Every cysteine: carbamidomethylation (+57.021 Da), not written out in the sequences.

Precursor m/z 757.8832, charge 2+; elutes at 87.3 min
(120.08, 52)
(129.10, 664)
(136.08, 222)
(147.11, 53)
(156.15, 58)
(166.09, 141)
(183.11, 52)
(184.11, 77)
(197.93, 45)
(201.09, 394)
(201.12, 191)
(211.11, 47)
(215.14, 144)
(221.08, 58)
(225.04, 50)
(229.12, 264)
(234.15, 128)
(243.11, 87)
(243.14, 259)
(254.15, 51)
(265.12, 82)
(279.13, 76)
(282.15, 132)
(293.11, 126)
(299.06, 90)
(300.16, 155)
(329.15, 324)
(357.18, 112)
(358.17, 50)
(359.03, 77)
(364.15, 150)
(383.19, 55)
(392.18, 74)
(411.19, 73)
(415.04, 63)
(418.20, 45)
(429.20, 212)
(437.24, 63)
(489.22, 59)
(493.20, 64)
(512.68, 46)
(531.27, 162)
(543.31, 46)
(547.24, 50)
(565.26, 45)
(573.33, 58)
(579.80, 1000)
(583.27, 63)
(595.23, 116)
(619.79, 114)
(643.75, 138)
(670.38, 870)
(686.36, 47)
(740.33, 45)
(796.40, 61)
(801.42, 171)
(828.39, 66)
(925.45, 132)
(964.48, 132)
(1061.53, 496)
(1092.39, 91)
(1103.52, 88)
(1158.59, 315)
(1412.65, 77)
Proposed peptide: LENPPYMPPLESK [99%]
Calculated mass: 1513.7487 Da
Precursor mass error: +2.1 ppm
From protein: Sucrase-isomaltase, intestinal (si, A0AC58HWA7)
Position in protein: 1398-1410
Species: Danio rerio
Termini: one end was not made by the enzyme
Stretches of unproven order: L1-E2, P9-E11
Identified fragments: y1-18 129.10; imm. Y 136.08; y1 147.11; a2 215.14; y2 234.15; b2 243.14; b3 357.18; int. PPLE 437.24; int. PPYM 489.22; y9(2+) 531.27; y5 573.33; y10(2+) 579.80; y6 670.38; y7 801.42; y8 964.48; y9 1061.53; y10 1158.59

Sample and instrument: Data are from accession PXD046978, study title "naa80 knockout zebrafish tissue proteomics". Biological source: Danio rerio. The digest was prepared with trypsin. MS/MS on Orbitrap Exploris 480, fragmentation by HCD.